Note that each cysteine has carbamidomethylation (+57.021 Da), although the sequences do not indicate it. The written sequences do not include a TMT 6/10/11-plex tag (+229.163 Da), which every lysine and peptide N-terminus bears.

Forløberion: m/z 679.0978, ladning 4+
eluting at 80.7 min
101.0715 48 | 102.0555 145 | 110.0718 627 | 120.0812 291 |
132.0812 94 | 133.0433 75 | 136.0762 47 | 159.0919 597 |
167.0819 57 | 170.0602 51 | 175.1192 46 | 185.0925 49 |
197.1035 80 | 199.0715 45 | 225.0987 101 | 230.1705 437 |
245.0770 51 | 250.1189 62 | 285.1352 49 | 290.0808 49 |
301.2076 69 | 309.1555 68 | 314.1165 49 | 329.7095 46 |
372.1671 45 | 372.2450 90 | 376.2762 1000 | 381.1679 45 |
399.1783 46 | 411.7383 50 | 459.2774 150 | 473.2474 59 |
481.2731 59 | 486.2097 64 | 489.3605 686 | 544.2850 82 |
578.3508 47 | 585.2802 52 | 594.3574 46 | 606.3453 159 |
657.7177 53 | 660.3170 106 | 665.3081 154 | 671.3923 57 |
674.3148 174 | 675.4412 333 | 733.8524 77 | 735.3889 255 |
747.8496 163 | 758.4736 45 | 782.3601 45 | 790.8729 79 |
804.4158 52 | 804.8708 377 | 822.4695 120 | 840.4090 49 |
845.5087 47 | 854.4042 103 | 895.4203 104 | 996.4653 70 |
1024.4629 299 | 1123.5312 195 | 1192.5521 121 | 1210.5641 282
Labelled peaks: 102.0555: imm E, 110.0718: imm H, 120.0812: imm F, 133.0433: imm C(cam), 159.0919: imm W, 167.0819: internal PS-H2O, 185.0925: internal PS, 197.1035: internal SH-CO, 225.0987: internal SH, 230.1705: cleaved tag, 285.1352: internal HF, 290.0808: internal EC, 301.2076: b1, 329.7095: y3-NH3²⁺, 372.1671: internal SHF, 372.2450: b2, 376.2762: y1, 399.1783: internal HFN, 411.7383: y4²⁺, 459.2774: b3, 486.2097: internal SHFN, 489.3605: y2, 578.3508: a4, 606.3453: b4, 665.3081: b10-H2O²⁺, 674.3148: b10²⁺, 675.4412: y3, 735.3889: b5, 747.8496: b11²⁺, 758.4736: y4-CH4SO, 804.8708: b12²⁺, 822.4695: y4, 845.5087: y5-CH4SO, 854.4042: b13²⁺, 895.4203: b6, 996.4653: a7, 1024.4629: b7, 1123.5312: b8, 1192.5521: b9-H2O, 1210.5641: b9
Likeliest peptide: AASFECEVSHFNVPSM[Oxidation]WLK (confidence 0.99)
Modifications: oxidation on M16 | Elemental formula: C117[13C]8H187N27[15N]2O34S2 | Monoisotopic mass: 2712.3446 Da | Mass error: +6.4 ppm | Share of listed intensity explained: 85% | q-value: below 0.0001 | Organism: Mus musculus | Measured neutral mass: 2712.362 Da | Stretches of unproven order: P14-S15

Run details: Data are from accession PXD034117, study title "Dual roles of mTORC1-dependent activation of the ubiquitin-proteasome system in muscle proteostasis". Sampled organism(s): Mus musculus. The proteins had been digested by trypsin. The mass spectrometer used for acquisition was Q Exactive HF.